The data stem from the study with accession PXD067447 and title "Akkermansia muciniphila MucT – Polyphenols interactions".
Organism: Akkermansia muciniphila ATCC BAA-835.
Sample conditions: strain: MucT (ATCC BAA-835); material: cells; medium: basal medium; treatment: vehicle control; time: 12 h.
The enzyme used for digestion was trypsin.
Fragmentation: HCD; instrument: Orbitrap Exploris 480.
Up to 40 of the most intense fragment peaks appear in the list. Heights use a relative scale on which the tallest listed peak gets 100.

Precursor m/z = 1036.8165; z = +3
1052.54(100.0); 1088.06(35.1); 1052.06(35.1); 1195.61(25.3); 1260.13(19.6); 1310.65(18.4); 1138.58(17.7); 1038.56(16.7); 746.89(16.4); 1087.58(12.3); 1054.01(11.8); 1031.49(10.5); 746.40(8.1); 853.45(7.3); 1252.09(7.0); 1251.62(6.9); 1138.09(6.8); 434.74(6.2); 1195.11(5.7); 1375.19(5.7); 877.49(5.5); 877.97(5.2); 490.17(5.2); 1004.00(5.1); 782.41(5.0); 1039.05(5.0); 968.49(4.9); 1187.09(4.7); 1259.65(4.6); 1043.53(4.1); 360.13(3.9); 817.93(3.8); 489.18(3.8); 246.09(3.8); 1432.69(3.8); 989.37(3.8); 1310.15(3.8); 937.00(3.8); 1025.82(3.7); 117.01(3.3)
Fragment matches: {"434.74": "y9²⁺", "746.89": "y15²⁺", "782.41": "y16²⁺ +A", "817.93": "y17²⁺ +A", "853.45": "y18²⁺ +A", "968.49": "y20²⁺ +TE", "1004.00": "y21²⁺ +A", "1052.54": "y22²⁺ +P", "1088.06": "y23²⁺ +A", "1138.58": "y24²⁺ +T", "1195.61": "y25²⁺ +N", "1260.13": "y26²⁺ +E", "1310.65": "y27²⁺ +T", "1375.19": "y28²⁺ +E", "246.09": "b2 +MN", "360.13": "b3 +N", "489.18": "b4 +E", "1043.53": "y22-H2O²⁺", "1187.09": "y25-NH3²⁺", "1251.62": "y26-NH3²⁺"}
Proposed peptide: MNNETENTAPATEAAAPAQAQQ(deam)PATGGRGPR (confidence 35%); MNNETENTAPATEAAAPAQAQ(deam)QPATGGRGPR (confidence 30%); MNNETENTAPATEAAAPAQ(deam)AQQPATGGRGPR (confidence 30%)
Taxon: Akkermansia muciniphila